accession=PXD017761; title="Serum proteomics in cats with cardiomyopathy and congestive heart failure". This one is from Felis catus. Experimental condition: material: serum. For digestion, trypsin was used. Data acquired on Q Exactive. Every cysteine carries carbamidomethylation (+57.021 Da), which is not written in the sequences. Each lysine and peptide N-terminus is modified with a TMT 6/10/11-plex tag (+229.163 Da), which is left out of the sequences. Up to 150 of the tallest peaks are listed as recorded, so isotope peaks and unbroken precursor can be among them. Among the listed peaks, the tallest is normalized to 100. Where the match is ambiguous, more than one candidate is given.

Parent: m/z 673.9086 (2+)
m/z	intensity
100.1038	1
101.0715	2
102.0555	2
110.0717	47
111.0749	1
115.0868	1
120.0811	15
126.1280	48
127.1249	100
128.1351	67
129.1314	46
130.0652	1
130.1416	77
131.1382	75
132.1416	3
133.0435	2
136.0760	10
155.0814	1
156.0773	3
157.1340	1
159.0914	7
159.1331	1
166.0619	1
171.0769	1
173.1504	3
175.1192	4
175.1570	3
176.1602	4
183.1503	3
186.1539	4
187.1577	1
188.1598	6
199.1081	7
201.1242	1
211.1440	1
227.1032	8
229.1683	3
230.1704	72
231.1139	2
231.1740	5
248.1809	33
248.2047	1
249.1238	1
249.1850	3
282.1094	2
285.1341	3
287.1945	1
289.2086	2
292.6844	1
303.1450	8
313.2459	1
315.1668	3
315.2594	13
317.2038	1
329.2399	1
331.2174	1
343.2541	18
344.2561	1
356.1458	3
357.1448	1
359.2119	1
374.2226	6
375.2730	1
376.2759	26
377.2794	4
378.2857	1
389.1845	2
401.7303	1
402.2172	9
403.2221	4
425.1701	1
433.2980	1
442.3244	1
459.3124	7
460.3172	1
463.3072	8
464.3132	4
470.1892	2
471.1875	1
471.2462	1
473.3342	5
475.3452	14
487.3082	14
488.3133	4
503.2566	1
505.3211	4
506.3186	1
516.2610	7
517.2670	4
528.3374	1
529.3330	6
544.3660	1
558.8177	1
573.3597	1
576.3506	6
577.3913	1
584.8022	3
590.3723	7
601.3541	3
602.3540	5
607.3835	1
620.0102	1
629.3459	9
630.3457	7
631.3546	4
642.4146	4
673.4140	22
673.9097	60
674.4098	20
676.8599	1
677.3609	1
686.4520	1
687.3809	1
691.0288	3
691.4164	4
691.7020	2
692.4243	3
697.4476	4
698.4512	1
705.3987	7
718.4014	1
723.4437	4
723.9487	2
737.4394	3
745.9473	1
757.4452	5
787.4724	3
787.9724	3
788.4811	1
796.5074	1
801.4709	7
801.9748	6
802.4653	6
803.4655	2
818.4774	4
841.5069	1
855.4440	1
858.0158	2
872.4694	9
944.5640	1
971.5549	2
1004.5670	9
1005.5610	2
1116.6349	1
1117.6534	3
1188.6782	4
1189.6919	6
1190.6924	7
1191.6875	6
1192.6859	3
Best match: IWLDDVK 99%
PTMs: only the fixed ones
Monoisotopic mass: 1345.8011 Da
Neutral mass: 1345.803 Da
Order taken from the database: none
Fragment ions:
y1: 376.2759
y2: 475.3452
y3: 590.3723
y4: 705.3987
y5: 818.4774
y6: 1004.5670
b1: 343.2541
b2: 529.3330
b3: 642.4146
b4: 757.4452
b5: 872.4694
y4-H2O: 687.3809
a1: 315.2594
precursor++: 673.9097
imm. W: 159.0914
cleaved tag: 230.1704
tag reporter: 126.1280
tag reporter: 127.1249
tag reporter: 128.1351
tag reporter: 129.1314
tag reporter: 130.1416
tag reporter: 131.1382
tag reporter isotope: 132.1416
cleaved tag isotope: 231.1740
b1 isotope: 344.2561
y1 isotope: 377.2794
y1 2nd isotope: 378.2857
precursor++ isotope: 674.4098